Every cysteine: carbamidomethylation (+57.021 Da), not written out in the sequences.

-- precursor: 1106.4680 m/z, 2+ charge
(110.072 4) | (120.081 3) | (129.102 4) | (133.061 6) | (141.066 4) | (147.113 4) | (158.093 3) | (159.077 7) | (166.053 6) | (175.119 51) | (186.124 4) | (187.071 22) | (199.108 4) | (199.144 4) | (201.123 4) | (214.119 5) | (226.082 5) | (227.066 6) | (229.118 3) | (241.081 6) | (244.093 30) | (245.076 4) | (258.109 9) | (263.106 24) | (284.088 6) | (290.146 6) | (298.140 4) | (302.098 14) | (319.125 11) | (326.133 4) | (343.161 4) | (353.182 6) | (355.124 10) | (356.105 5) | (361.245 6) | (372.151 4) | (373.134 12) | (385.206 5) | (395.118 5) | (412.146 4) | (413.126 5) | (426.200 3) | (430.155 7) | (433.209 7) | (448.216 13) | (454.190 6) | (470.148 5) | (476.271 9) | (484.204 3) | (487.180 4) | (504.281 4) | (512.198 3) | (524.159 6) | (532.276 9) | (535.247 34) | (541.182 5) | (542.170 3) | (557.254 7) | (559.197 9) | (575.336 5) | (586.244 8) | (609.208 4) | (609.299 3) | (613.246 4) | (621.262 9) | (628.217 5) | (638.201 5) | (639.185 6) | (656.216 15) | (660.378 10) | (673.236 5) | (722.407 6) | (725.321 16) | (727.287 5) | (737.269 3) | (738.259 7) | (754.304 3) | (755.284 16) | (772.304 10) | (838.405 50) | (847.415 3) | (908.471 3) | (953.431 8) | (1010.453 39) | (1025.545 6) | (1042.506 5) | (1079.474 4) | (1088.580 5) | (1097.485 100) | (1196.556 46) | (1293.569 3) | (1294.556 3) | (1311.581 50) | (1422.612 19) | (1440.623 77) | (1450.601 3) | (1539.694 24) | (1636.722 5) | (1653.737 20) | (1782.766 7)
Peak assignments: 175.119 is y_1 +R | 290.146 is y_2 +D | 448.216 is y_4 +GT | 535.247 is y_5 +S | 725.321 is y_6 +W[+3.9949] | 838.405 is y_7 +L | 953.431 is y_8 +D | 1010.453 is y_9 +G | 1097.485 is y_10 +S | 1196.556 is y_11 +V | 1311.581 is y_12 +D | 1440.623 is y_13 +E | 1539.694 is y_14 +V | 1653.737 is y_15 +N | 1782.766 is y_16 +E | 187.071 is b_2 +GE | 302.098 is b_3 +D | 430.155 is b_4 +Q | 559.197 is b_5 +E | 673.236 is b_6 +N | 772.304 is b_7 +V | 158.093 is y_1-NH3 | 1079.474 is y_10-H2O | 1293.569 is y_12-H2O | 1294.556 is y_12-NH3 | 1422.612 is y_13-H2O | 1636.722 is y_15-NH3 | 284.088 is b_3-H2O | 412.146 is b_4-H2O | 413.126 is b_4-NH3 | 542.170 is b_5-NH3 | 656.216 is b_6-NH3 | 754.304 is b_7-H2O | 755.284 is b_7-NH3 | 159.077 is a_2 | 186.124 is int. NV-CO | 201.123 is int. VE-CO | 214.119 is int. NV | 227.066 is int. ED-H2O | 229.118 is int. VE | 244.093 is int. DQ | 245.076 is int. ED | 258.109 is int. QE | 343.161 is int. ENV | 355.124 is int. EDQ-H2O | 372.151 is int. QEN | 373.134 is int. EDQ | 487.180 is int. DQEN
Candidates, best first: {"GEDQENVEDVSGDLW[+3.9949]SGTDR": 0.90}
Mods: oxidation to kynurenine on W15
Molecular formula: C88H134N26O41
Theoretical neutral mass: 2210.9200 Da
Mass error: +0.7 ppm
Observed mass: 2210.921 Da

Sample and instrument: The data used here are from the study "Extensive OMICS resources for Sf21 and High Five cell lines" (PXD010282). Species listed for the study: Spodoptera frugiperda and Trichoplusia ni. Conditions of this sample: strain: Sf21; material: cells; extract: tryptic peptides, high pH reversed-phase prefractionated; method: MaxQuant Andromeda peak list, HCD FTMS. Digestion was done with trypsin. The peak lists were processed by MaxQuant, which moves fragments of known charge to their 1+ m/z.